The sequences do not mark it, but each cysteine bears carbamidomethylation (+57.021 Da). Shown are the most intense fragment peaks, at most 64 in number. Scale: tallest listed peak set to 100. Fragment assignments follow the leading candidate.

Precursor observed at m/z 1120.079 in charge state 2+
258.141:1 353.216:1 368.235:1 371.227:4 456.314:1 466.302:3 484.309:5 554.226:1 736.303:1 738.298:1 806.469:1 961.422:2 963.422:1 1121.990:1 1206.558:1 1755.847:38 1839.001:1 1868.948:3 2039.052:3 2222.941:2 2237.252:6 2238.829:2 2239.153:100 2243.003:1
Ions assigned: y9+ at 1206.558 | y14+ at 1755.847 | y15+ +L at 1868.948 | y17+ +GL at 2039.052 | b3+ +TVG at 258.141 | b4+ +L at 371.227 | b5+ +L at 484.309 | b8+ +PPQ at 806.469 | b4-H2O+ at 353.216 | b5-H2O+ at 466.302 | a5+ at 456.314 | precursor+ at 2239.153
Shortlist:
#1 TVGLLPPQNIHISDEWYTR (highly likely, 90%)
Mods: none; Formula: C102H155N27O30; Monoisotopic mass: 2238.1433 Da; Bonds covered: 6 of 18; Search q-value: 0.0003; Source protein: Collagen alpha-1(XII) chain (COL12A1, Q99715); Position in protein: 2113-2131; Protein's organism: Homo sapiens; Precursor neutral mass: 2238.143 Da; Residues the ladder does not order: T1-V2, P6-Q8, N9-I10, H11-R19

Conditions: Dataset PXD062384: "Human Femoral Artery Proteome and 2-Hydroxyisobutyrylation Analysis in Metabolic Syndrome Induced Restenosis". The sample analysed here came from Homo sapiens. The protease used was trypsin. The data come from timsTOF Pro. Charge deconvolution was applied to those fragments whose charge was readable.